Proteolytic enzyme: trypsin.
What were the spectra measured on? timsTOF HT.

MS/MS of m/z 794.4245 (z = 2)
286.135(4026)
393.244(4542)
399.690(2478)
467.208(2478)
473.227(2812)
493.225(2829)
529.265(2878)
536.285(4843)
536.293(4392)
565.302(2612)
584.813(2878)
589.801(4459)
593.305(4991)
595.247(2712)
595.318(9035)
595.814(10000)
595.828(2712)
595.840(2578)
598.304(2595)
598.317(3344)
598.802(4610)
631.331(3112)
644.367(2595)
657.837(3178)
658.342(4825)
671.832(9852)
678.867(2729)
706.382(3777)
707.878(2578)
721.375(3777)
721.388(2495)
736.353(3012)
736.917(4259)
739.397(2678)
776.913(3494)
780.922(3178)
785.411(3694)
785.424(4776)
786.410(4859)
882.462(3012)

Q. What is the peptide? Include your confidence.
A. DGLIHGLHAGSHFVK
Assignment confidence: very strong, 99%

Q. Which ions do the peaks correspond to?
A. b3 (286.135); y3 (393.244); b5 (536.285); b6 (593.305); y11^2 (595.318); b12^2 (598.304); b13^2 (671.832); b7 (706.382); b14^2 (721.375); y14^2 (736.917); precursor-H2O^2 (785.424); y8 (882.462)

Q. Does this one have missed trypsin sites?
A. No missed cleavages.

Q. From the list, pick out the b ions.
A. b3, b5, b6, b7, b12, b13 and b14.

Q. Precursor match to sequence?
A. The theoretical m/z is 794.4232, which gives an error of +1.7 ppm.